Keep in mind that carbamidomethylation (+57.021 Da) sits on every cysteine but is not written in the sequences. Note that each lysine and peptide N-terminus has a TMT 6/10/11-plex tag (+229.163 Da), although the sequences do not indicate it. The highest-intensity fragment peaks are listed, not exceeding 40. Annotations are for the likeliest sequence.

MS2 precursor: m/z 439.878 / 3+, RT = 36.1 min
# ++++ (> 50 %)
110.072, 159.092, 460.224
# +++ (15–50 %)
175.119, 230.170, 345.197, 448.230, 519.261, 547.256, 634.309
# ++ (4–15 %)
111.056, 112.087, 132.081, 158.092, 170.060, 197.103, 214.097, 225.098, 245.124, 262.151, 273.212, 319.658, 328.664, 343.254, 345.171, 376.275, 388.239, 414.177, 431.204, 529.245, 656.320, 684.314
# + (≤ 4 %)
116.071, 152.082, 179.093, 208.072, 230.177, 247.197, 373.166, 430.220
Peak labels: y1 at 175.119, y2 at 262.151, y3 at 448.230, y4 at 634.309, b1 at 345.197, b2 at 460.224, b3 at 547.256, b4 at 684.314, y1-NH3 at 158.092, y2-NH3 at 245.124, y3-H2O at 430.220, y3-NH3 at 431.204, b3-H2O at 529.245, a3 at 519.261, a4 at 656.320, int SH-CO at 197.103, int SH at 225.098, int WW-CO at 345.171, int WW at 373.166, imm(H) at 110.072, imm(R-NH3) at 112.087, imm(W) at 159.092, tag ion at 230.170
Top hit: DDSHWWSR 99%
Molecular formula: C56[13C]4H81N16[15N]O17 | Theoretical neutral mass: 1316.6101 Da | Share of listed intensity explained: 84% | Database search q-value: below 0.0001 | Source protein: Mitochondrial inner membrane m-AAA protease component AFG3L2 (AFG3L2, Q9Y4W6) | Position in protein: 123-130 | Taxon: Homo sapiens | Observed mass: 1316.612 Da | Order not shown by the fragments: none

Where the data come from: Biological source: Homo sapiens. Digestion was done with trypsin. Spectra were recorded on Q Exactive HF using HCD fragmentation.